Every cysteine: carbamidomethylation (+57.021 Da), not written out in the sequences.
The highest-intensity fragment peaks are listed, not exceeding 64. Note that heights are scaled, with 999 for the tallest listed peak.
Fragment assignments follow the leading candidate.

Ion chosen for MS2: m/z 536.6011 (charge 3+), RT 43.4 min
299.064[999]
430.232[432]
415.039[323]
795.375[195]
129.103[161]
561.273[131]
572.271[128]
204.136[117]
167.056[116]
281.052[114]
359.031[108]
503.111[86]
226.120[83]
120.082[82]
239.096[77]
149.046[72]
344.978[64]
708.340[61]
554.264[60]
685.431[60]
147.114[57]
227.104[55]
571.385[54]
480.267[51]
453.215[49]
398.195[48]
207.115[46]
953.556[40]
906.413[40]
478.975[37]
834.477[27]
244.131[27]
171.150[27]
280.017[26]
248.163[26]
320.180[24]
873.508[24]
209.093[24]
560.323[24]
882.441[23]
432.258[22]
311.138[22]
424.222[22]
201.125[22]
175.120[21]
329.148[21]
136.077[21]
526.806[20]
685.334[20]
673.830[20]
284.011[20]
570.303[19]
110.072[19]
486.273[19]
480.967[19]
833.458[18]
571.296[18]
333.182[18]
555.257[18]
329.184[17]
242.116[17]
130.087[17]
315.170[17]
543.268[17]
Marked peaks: y1 = 147.114, y2 = 204.136, y3 = 333.182, y4 = 430.232, y5 = 561.273, y6 = 708.340, y7 = 795.375, y7^2 = 398.195, b2 = 244.131, b6 = 572.271, y1-18 = 129.103, y1-17 = 130.087, y3-18 = 315.170, y5-18 = 543.268, y8-17 = 906.413, y8-18^2 = 453.215, y13-18^2 = 673.830, b2-18 = 226.120, b2-17 = 227.104, b6-18 = 554.264, b9-18 = 882.441, int(PGS) = 242.116, int(PGSS) = 329.148, int(SLQ) = 329.184, Imm-F = 120.082
Proposed peptide: DKPGSSLQSFMPEGK
Chance of being right: 0.99
Lower-ranked matches: nothing close
Molecular formula: C69H110N18O24S
Theoretical neutral mass: 1606.7661 Da
Precursor mass error: +9.5 ppm
Share of listed intensity explained: 41%
Bonds covered: 9 of 14
Species: Homo sapiens
Order taken from the database: D1-K2, P3-S6, L7-Q8

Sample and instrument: The analysed material came from Homo sapiens. Digestion of the proteins employed trypsin. These are HCD spectra.